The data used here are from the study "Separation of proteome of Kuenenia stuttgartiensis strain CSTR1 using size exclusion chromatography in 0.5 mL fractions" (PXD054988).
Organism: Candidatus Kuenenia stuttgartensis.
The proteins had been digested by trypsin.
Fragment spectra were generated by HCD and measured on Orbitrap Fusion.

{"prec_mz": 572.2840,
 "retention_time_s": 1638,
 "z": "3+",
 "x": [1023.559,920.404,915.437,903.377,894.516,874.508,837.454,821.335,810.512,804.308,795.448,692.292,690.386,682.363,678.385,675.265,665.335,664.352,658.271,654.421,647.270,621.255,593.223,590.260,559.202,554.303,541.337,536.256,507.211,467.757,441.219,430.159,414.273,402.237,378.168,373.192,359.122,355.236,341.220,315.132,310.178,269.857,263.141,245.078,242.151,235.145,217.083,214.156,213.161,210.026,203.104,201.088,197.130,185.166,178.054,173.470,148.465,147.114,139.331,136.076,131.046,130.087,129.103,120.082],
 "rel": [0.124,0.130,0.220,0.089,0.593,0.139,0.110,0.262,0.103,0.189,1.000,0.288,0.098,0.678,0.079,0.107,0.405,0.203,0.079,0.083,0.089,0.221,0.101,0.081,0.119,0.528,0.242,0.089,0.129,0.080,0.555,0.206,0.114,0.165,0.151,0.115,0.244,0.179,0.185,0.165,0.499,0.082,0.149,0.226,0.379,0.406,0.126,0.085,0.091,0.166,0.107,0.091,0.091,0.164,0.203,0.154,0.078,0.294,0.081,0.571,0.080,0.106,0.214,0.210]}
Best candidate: YVDENAEVIQIMYK
Reliability: firm, 99%
Close rivals: none in contention
PTMs: none; Chemical formula: C77H119N17O25S; Calculated mass: 1713.8284 Da; Intensity explained: 75%; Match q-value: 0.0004; Measured neutral mass: 1713.830 Da; Order taken from the database: Y1-V2
Marked peaks:
* 129.10 = y1-H2O
* 130.09 = y1-NH3
* 136.08 = imm. Y
* 147.11 = y1
* 185.17 = int VI-CO
* 201.09 = int AE
* 213.16 = int VI
* 214.16 = int IQ-CO
* 217.08 = int DE-CO
* 235.15 = a2
* 242.15 = int IQ
* 245.08 = int DE
* 263.14 = b2
* 310.18 = y2
* 315.13 = int ENA
* 341.22 = int VIQ
* 355.24 = int IQI
* 359.12 = int DEN
* 373.19 = int QIM
* 378.17 = b3
* 430.16 = int DENA
* 441.22 = y3
* 507.21 = b4
* 536.26 = int QIMY
* 554.30 = y4
* 621.26 = b5
* 665.34 = y5-NH3
* 675.27 = b6-NH3
* 682.36 = y5
* 692.29 = b6
* 795.45 = y6
* 804.31 = b7-NH3
* 821.34 = b7
* 894.52 = y7
* 903.38 = b8-NH3
* 920.40 = b8
* 1023.56 = y8